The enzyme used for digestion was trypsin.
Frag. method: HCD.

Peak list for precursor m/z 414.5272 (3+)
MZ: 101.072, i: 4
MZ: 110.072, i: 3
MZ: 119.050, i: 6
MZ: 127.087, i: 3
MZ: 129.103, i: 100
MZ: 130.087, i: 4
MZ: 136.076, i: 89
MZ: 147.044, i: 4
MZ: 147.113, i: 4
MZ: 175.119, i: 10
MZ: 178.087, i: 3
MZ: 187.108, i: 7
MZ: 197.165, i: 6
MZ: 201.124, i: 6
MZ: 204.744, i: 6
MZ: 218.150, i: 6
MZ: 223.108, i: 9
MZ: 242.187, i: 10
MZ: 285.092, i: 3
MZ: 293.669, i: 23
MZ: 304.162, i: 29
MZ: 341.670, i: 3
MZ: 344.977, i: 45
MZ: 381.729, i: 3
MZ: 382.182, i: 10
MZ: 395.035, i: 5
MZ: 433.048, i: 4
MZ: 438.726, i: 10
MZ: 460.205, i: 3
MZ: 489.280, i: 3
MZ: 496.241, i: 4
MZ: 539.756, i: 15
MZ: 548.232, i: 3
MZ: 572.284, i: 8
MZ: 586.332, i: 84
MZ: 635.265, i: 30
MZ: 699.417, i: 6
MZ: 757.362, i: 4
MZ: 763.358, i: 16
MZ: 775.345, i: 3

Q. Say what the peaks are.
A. imm(Y) 136.076, y5 635.265, y2 304.162, y6 763.358, y9++ 539.756, y6++ 382.182, y7++ 438.726, y1 175.119, a2 223.108, y8++ 496.241, y4 548.232, internal KSED 460.205

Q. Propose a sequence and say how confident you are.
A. YSDIKSEDER
Assignment confidence: confident
Lower-ranked matches: -